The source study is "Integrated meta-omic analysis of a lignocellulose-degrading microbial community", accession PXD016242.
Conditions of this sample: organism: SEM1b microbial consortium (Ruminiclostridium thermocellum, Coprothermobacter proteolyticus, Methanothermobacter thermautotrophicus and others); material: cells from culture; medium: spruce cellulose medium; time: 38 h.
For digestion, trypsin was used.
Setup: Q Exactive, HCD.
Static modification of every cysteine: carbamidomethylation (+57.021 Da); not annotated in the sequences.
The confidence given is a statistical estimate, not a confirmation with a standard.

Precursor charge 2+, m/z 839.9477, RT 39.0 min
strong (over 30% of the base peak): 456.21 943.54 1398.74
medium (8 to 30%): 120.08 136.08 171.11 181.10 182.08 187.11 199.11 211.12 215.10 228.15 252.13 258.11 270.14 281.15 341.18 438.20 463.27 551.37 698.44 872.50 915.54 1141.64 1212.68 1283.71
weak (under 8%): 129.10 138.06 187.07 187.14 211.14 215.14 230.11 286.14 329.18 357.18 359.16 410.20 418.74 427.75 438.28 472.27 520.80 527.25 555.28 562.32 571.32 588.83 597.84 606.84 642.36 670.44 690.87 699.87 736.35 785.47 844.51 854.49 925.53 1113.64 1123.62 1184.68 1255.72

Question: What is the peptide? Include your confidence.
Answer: ARPLLFSSAPTAADVY
Reliability: 99%

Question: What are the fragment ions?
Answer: 120.08 imm. F, 136.08 imm. Y, 171.11 internal PT-CO, 181.10 internal PT-H2O, 182.08 y(1), 187.07 internal AD, 187.11 internal DV-CO, 199.11 internal PT, 211.12 b(2)-NH3, 211.14 internal PL, 215.10 internal DV, 228.15 b(2), 252.13 internal APT-H2O, 258.11 internal AAD, 270.14 internal APT, 281.15 y(2), 286.14 internal ADV, 341.18 internal APTA, 357.18 internal SAPT, 359.16 internal TAAD, 427.75 b(8)-H2O^2, 438.28 b(4), 456.21 internal PTAAD, 463.27 b(9)-H2O^2, 472.27 b(9)^2, 520.80 b(10)^2, 551.37 b(5), 555.28 internal PTAADV, 562.32 b(11)-H2O^2, 571.32 b(11)^2, 597.84 b(12)-H2O^2, 606.84 b(12)^2, 642.36 b(13)^2, 670.44 a(6), 690.87 b(14)-H2O^2, 698.44 b(6), 699.87 b(14)^2, 736.35 y(7), 785.47 b(7), 844.51 a(8), 854.49 b(8)-H2O, 872.50 b(8), 915.54 a(9), 925.53 b(9)-H2O, 943.54 b(9), 1113.64 a(11), 1123.62 b(11)-H2O, 1141.64 b(11), 1184.68 a(12), 1212.68 b(12), 1255.72 a(13), 1283.71 b(13), 1398.74 b(14)

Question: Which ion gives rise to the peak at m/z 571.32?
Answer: Ion: b(11)^2. m/z: 571.32. Corresponds to the first 11 residues (ARPLLFSSAPT), charge 2+.

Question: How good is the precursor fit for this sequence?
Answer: That is an error of +4.9 ppm, since the calculated m/z is 839.9436.

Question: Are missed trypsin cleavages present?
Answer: Missed sites: 0.

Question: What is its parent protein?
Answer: 8-amino-7-oxononanoate synthase (COPRO5265_1289, B5Y9Z4, Coprothermobacter proteolyticus), residues 262 to 277.